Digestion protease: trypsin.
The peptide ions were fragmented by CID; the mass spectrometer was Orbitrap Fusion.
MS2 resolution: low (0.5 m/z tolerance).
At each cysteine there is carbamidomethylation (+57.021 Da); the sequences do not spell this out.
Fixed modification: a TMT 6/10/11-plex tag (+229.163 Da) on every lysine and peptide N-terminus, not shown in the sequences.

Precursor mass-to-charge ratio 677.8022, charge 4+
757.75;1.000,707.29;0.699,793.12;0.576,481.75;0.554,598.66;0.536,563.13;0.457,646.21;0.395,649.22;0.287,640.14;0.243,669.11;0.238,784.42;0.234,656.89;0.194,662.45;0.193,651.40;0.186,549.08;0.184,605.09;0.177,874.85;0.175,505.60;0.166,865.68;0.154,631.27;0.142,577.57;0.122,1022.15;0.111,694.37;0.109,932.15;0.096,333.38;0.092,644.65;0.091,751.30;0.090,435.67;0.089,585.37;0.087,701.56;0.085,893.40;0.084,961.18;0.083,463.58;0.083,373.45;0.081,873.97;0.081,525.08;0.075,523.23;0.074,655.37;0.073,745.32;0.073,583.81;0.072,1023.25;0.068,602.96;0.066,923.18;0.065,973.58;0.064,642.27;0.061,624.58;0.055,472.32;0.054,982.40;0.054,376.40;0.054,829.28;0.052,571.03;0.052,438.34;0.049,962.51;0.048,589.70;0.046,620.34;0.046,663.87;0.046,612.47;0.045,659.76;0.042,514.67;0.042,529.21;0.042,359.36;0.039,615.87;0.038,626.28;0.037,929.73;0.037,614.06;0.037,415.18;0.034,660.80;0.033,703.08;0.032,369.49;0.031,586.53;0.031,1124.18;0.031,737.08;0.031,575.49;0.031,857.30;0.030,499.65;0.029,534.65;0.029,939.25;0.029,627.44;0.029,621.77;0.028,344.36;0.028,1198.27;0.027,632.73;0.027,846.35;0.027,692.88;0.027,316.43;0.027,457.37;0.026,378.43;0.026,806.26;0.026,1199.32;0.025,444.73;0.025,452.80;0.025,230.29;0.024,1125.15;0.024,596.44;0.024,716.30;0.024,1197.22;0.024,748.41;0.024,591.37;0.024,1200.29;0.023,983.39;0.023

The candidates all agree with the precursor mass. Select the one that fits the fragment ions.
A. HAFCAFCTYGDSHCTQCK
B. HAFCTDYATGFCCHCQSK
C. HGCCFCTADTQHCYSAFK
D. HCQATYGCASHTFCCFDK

B, which is HAFCTDYATGFCCHCQSK. Ion types: b and y; matched: 20 for A, 28 for B, 11 for C and 7 for D.

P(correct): 0.99
Fragment annotation: b4++ = 373.45 | b2+ = 438.34 | y10+++ = 505.60 | b7++ = 563.13 | b3+ = 585.37 | b3+ iso1 = 586.53 | y3+ = 591.37 | b8++ = 598.66 | y7++ = 605.09 | b9++ = 649.22 | y9++ = 707.29 | b4+ = 745.32 | y4+ or b11++ = 751.30 | y10++ or y16+++ = 757.75 | y11++ = 793.12 | b5+ = 846.35 | y12++ = 874.85 | y13++ = 932.15 | y14++ = 982.40